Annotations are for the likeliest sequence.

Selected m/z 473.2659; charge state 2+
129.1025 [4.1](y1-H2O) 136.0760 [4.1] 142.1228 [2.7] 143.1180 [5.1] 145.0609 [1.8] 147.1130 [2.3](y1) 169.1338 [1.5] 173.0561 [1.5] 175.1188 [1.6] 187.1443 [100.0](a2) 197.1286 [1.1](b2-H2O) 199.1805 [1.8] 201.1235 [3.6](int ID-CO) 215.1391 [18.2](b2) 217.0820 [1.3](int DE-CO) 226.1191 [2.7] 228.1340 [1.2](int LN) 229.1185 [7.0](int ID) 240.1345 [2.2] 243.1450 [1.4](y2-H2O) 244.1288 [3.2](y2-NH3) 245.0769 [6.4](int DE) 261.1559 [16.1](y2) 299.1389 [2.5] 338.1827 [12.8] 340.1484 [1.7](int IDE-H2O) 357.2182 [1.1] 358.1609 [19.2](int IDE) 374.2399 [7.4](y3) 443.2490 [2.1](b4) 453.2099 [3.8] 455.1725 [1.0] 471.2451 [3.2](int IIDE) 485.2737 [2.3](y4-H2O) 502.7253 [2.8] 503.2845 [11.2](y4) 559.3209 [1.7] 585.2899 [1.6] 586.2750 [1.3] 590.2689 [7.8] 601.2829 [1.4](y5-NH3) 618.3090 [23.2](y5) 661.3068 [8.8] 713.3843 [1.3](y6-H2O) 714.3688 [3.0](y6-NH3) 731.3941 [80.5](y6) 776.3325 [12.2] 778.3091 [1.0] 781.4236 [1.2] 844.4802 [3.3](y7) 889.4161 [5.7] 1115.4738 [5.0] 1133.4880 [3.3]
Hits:
1. TIIDELNK [0.99]
Formula: C41H72N10O15 | Precursor error: -0.6 ppm | Matched intensity: 77% | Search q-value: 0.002 | Precursor neutral mass: 944.517 Da

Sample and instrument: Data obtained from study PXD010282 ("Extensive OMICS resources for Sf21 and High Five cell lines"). Organisms in this study: Spodoptera frugiperda and Trichoplusia ni. Sample conditions: strain: High Five; material: cells; extract: tryptic peptides, high pH reversed-phase prefractionated; method: MaxQuant Andromeda peak list, HCD FTMS. Digestion enzyme: trypsin. Processing: isotope clusters collapsed and converted to charge 1; other peaks left as measured.